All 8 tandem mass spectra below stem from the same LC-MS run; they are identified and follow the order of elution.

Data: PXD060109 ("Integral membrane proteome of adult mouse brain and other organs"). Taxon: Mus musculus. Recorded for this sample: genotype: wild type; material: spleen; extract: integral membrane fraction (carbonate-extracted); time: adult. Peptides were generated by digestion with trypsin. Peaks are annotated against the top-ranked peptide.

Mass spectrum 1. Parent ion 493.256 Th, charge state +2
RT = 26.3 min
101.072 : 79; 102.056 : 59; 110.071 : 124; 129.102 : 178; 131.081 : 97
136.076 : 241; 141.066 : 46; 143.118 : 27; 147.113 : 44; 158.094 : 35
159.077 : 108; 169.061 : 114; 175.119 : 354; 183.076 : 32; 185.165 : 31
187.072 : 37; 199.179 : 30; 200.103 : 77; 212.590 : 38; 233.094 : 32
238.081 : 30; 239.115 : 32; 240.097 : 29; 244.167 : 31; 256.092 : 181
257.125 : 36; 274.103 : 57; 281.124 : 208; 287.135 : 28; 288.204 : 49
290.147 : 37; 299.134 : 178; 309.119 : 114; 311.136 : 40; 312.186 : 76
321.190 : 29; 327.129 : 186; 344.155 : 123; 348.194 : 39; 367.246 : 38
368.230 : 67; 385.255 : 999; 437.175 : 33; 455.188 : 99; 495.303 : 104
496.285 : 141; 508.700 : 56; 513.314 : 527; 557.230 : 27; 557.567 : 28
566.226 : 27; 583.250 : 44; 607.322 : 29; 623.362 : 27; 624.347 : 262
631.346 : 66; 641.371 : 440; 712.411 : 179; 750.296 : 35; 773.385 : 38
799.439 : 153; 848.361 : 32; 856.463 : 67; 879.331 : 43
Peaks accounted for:
- 175.119: y1
- 288.204: y2
- 385.255: y3
- 513.314: y4
- 641.371: y5
- 321.190: y5(2+)
- 712.411: y6
- 799.439: y7
- 856.463: y8
- 187.072: b2
- 274.103: b3
- 158.094: y1-NH3
- 367.246: y3-H2O
- 368.230: y3-NH3
- 495.303: y4-H2O
- 496.285: y4-NH3
- 624.347: y5-NH3
- 348.194: y6-NH3(2+)
- 169.061: b2-H2O
- 256.092: b3-H2O
- 327.129: b4-H2O
- 455.188: b5-H2O
- 583.250: b6-H2O
- 102.056: a1
- 159.077: a2
- 200.103: internal AQ
- 257.125: internal QQ
- 287.135: internal SAQ
- 344.155: internal GSAQ
- 101.072: immonium Q
Ranking:
* EGSAQQPLR | 99%

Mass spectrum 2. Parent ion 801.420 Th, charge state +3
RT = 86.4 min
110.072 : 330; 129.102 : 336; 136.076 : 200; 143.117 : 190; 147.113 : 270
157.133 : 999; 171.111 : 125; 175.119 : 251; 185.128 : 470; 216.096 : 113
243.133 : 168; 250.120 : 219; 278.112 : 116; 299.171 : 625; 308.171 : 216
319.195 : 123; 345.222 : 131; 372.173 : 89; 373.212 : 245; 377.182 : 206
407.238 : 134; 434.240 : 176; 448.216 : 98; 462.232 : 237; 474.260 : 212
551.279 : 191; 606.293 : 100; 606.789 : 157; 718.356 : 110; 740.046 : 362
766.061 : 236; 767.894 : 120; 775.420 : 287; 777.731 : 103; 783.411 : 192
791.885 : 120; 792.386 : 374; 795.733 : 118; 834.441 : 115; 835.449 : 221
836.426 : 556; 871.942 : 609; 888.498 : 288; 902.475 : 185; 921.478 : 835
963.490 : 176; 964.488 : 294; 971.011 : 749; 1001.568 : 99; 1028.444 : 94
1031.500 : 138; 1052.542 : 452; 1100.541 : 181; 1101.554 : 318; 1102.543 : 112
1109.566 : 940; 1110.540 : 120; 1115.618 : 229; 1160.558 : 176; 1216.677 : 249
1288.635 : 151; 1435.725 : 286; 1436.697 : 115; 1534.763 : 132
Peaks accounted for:
- 147.113: y1
- 319.195: y3
- 902.475: y9
- 1031.500: y10
- 1160.558: y11
- 1288.635: y12
- 1435.725: y13
- 718.356: y13(2+)
- 1534.763: y14
- 767.894: y14(2+)
- 836.426: y15(2+)
- 871.942: y16(2+)
- 921.478: y17(2+)
- 971.011: y18(2+)
- 1052.542: y19(2+)
- 1109.566: y20(2+)
- 740.046: y20(3+)
- 185.128: b2
- 299.171: b3
- 462.232: b4
- 129.102: y1-H2O
- 1100.541: y20-H2O(2+)
- 157.133: a2
- 434.240: a4
- 795.733: prec-NH3(3+)
- 143.117: internal VA-CO
- 171.111: internal VA
- 216.096: internal SGA
- 250.120: internal NY-CO
- 278.112: internal NY
- 308.171: internal VAH
- 377.182: internal NYV
- 407.238: internal VVAH
- 110.072: immonium H
- 136.076: immonium Y
Ranking:
* AINYVVAHVFKEESGARPDATK | 99%
From protein: Integrin alpha-L (Itgal, P24063)
Residues: 234-255

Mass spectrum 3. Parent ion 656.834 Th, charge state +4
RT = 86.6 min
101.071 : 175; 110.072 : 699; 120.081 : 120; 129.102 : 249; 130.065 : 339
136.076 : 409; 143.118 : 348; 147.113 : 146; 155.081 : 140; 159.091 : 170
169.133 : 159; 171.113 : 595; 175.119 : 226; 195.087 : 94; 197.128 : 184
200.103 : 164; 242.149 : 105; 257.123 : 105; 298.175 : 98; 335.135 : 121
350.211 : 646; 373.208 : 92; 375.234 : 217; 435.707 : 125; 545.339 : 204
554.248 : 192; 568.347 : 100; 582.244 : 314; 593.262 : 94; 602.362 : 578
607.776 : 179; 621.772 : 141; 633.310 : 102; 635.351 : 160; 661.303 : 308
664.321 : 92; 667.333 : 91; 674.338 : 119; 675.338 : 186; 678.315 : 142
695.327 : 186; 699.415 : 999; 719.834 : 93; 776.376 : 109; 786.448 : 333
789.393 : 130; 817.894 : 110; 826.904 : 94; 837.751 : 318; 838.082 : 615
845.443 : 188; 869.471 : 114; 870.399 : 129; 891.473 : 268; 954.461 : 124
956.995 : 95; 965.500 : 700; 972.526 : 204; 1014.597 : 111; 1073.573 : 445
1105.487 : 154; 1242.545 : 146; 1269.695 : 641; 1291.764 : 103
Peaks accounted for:
- 175.119: y1
- 375.234: y3
- 545.339: y5
- 602.362: y6
- 699.415: y7
- 350.211: y7(2+)
- 786.448: y8
- 972.526: y9
- 1073.573: y10
- 1269.695: y12
- 635.351: y12(2+)
- 965.500: y19(2+)
- 837.751: y25(3+)
- 171.113: b2
- 242.149: b3
- 695.327: b7
- 678.315: b14(2+)
- 776.376: b16(2+)
- 826.904: b17(2+)
- 956.995: y19-NH3(2+)
- 817.894: b17-H2O(2+)
- 954.461: b19-H2O(2+)
- 143.118: a2
- 667.333: a7
- 155.081: internal PG
- 169.133: internal PV-CO
- 195.087: internal GH
- 197.128: internal PV
- 200.103: internal AQ
- 257.123: internal GAQ
- 298.175: internal PVT
- 101.071: immonium Q
- 110.072: immonium H
- 159.091: immonium W
- 838.082: y25(3+)+i
Ranking:
* IGAQMGHPGSPNAHPVTWSPGGIISR | 99%
From protein: Tyrosine-protein kinase SYK (Syk, P48025)
Residues: 261-286

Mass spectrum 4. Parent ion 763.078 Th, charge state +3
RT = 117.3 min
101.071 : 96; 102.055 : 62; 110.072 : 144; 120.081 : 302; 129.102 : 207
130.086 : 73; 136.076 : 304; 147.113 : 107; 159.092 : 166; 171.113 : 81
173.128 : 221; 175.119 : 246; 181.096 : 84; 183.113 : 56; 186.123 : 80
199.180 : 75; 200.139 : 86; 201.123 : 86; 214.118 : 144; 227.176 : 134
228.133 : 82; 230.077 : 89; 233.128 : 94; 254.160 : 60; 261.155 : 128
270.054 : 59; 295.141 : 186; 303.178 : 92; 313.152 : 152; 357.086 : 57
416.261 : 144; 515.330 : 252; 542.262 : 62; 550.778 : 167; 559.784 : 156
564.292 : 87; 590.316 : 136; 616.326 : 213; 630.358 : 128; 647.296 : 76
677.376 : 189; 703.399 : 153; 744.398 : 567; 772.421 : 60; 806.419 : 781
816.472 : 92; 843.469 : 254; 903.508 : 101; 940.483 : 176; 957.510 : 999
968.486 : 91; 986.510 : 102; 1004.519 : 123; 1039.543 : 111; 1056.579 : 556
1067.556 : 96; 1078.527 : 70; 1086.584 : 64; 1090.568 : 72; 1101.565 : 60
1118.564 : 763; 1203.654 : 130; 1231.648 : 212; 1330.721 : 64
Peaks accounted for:
- 175.119: y1
- 303.178: y2
- 416.261: y3
- 515.330: y4
- 630.358: y5
- 744.398: y6
- 843.469: y7
- 957.510: y8
- 1056.579: y9
- 254.160: b2
- 564.292: b4
- 677.376: b5
- 806.419: b6
- 1004.519: b8
- 1118.564: b9
- 559.784: b9(2+)
- 1231.648: b10
- 616.326: b10(2+)
- 1330.721: b11
- 772.421: b13(2+)
- 940.483: y8-NH3
- 1039.543: y9-NH3
- 986.510: b8-H2O
- 550.778: b9-H2O(2+)
- 1090.568: a9
- 1203.654: a10
- 186.123: internal VN-CO
- 200.139: internal NI-CO
- 214.118: internal VN
- 228.133: internal NI
- 230.077: internal ND
- 295.141: internal PTN-H2O
- 313.152: internal PTN
- 101.071: immonium Q
- 102.055: immonium E
- 120.081: immonium F
- 136.076: immonium Y
Ranking:
* RPFYIEPTNIVNVNDVIQR | 99%
From protein: Neutral amino acid transporter 9 (Slc38a9, Q8BGD6)
Residues: 37-55

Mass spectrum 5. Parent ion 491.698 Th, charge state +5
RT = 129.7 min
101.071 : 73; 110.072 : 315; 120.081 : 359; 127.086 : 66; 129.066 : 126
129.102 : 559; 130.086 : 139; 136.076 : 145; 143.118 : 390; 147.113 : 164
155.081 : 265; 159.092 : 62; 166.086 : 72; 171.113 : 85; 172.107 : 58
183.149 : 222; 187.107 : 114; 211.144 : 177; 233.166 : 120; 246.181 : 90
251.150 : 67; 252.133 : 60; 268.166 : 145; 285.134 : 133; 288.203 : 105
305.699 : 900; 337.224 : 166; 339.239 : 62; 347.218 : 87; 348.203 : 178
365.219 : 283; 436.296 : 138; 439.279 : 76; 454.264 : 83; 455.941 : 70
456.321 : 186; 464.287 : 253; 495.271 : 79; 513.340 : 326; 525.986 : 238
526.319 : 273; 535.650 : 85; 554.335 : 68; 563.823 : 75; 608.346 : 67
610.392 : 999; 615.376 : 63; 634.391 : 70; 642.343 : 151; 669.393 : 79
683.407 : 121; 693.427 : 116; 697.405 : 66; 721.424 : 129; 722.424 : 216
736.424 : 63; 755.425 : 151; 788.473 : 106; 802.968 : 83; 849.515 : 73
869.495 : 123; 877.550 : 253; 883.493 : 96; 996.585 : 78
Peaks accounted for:
- 147.113: y1
- 246.181: y2
- 456.321: y4
- 513.340: y5
- 610.392: y6
- 305.699: y6(2+)
- 877.550: y9
- 439.279: y9(2+)
- 129.066: b2
- 736.424: b7
- 883.493: b8
- 129.102: y1-H2O
- 130.086: y1-NH3
- 101.071: a2
- 252.133: internal PGP
- 268.166: internal GLP
- 339.239: internal IKP
- 348.203: internal PLH
- 365.219: internal PGLP
- 454.264: internal IKPD
- 464.287: internal PGPLV
- 495.271: internal PLHF
- 642.343: internal PLHFF
- 755.425: internal PLHFFI
- 110.072: immonium H
- 120.081: immonium F
Ranking:
* AGLPLHFFIKPDKLPGLPGPLVK | 90%
From protein: Macrophage-expressed gene 1 protein (Mpeg1, A1L314)
Residues: 306-328

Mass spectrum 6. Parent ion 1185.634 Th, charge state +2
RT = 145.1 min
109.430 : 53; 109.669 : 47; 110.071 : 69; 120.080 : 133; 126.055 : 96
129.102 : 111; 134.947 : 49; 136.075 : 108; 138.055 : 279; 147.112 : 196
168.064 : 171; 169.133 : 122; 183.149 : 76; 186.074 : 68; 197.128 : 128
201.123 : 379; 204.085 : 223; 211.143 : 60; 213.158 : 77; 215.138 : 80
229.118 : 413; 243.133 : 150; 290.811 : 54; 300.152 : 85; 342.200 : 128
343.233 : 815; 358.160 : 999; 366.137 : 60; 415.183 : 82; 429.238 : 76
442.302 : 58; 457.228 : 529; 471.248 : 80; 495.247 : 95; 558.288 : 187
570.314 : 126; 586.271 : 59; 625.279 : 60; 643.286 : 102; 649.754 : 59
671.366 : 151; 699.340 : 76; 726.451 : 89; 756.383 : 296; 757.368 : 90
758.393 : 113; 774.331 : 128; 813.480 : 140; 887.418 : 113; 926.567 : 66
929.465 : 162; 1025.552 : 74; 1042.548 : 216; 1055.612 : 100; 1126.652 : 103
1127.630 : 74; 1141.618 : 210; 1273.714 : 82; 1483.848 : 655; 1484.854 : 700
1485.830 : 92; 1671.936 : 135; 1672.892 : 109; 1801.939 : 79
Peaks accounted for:
- 147.112: y1
- 343.233: y3
- 442.302: y4
- 726.451: y7
- 813.480: y8
- 926.567: y9
- 1055.612: y10
- 1126.652: y11
- 1273.714: y12
- 1483.848: y14
- 229.118: b2
- 358.160: b3
- 457.228: b4
- 570.314: b5
- 756.383: b7
- 887.418: b8
- 129.102: y1-H2O
- 201.123: a2
- 169.133: internal VP-CO
- 183.149: internal PL-CO
- 197.128: internal VP
- 211.143: internal PL
- 213.158: internal VL
- 215.138: internal IE-CO
- 243.133: internal IE
- 342.200: internal IEV
- 471.248: internal EVLE
- 558.288: internal PLFAE
- 120.080: immonium F
- 1484.854: y14+i
Ranking:
* DIEVLEGMPLFAELSGNLVPVK | 99%
From protein: Ankyrin-1 (Ank1, Q02357)
Residues: 1280-1301

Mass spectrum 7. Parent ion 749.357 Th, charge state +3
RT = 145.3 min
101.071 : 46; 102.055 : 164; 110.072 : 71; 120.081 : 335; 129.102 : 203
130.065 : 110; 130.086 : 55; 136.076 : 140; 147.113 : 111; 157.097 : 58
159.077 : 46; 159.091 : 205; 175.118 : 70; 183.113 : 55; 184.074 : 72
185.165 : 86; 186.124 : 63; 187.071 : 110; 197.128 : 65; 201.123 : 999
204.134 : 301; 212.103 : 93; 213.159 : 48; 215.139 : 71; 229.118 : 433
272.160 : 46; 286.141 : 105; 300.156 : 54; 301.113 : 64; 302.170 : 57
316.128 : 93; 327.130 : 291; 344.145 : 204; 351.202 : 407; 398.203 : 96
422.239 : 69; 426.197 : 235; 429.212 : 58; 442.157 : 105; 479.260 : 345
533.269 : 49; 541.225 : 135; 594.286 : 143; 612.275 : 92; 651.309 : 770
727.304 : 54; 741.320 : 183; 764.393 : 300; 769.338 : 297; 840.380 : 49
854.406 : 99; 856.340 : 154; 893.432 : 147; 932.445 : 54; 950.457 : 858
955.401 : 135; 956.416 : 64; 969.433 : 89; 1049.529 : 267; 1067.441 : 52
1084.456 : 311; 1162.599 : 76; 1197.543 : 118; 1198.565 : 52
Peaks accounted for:
- 147.113: y1
- 204.134: y2
- 351.202: y3
- 422.239: y4
- 479.260: y5
- 594.286: y6
- 651.309: y7
- 764.393: y8
- 893.432: y9
- 950.457: y10
- 1049.529: y11
- 1162.599: y12
- 229.118: b2
- 344.145: b3
- 769.338: b7
- 1084.456: b9
- 1197.543: b10
- 129.102: y1-H2O
- 130.086: y1-NH3
- 186.124: y2-H2O
- 932.445: y10-H2O
- 201.123: a2
- 157.097: internal VG
- 159.077: internal GE-CO
- 185.165: internal IV-CO
- 187.071: internal GE
- 212.103: internal PN
- 213.159: internal IV
- 286.141: internal VGE
- 300.156: internal GEL
- 301.113: internal GDGA
- 316.128: internal WE
- 327.130: internal DPN
- 426.197: internal PNDV
- 429.212: internal WEI
- 442.157: internal DPND
- 612.275: internal PNDVW
- 741.320: internal PNDVWE
- 102.055: immonium E
- 120.081: immonium F
- 159.091: immonium W
Ranking:
* DLDPNDVWEIVGELGDGAFGK | 99%
From protein: Serine/threonine-protein kinase 10 (Stk10, O55098)
Residues: 29-49

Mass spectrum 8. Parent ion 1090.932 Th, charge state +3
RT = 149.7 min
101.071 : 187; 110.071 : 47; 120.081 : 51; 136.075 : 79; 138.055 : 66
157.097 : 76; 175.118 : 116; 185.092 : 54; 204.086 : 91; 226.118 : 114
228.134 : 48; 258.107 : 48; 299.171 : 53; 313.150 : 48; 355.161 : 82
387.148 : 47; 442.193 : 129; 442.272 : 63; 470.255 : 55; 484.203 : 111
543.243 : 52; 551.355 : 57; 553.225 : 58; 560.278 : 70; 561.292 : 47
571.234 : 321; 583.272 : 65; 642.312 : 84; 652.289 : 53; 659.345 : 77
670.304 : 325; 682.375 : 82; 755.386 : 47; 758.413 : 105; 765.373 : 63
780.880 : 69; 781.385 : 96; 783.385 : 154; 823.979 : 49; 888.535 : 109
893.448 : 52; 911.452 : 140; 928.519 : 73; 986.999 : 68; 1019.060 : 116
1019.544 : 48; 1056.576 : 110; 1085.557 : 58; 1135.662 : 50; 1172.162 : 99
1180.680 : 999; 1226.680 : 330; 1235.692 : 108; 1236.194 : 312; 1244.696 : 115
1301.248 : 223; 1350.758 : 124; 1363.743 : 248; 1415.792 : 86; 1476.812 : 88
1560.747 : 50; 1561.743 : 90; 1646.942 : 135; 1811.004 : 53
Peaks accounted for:
- 175.118: y1
- 560.278: y4
- 659.345: y5
- 758.413: y6
- 928.519: y8
- 1056.576: y9
- 1226.680: y11
- 1363.743: y12
- 682.375: y12(2+)
- 1476.812: y13
- 1646.942: y15
- 1019.060: y18(2+)
- 1180.680: y21(2+)
- 1244.696: y22(2+)
- 1301.248: y23(2+)
- 185.092: b2
- 313.150: b3
- 442.193: b4
- 571.234: b5
- 670.304: b6
- 783.385: b7
- 911.452: b8
- 642.312: y5-NH3
- 1235.692: y22-H2O(2+)
- 1236.194: y22-NH3(2+)
- 553.225: b5-H2O
- 652.289: b6-H2O
- 765.373: b7-H2O
- 157.097: a2
- 543.243: a5
- 226.118: internal PQ
- 228.134: internal IN
- 258.107: internal QE
- 299.171: internal GLQ
- 355.161: internal PQE
- 387.148: internal QEE
- 484.203: internal PQEE
- 551.355: internal PLINL
- 583.272: internal PQEEV
- 101.071: immonium Q
- 110.071: immonium H
- 136.075: immonium Y
Ranking:
* SPQEEVLQPLINLYGLLHGLQAVVVQQER | 99%
From protein: Rho guanine nucleotide exchange factor 2 (Arhgef2, Q60875)
Residues: 732-760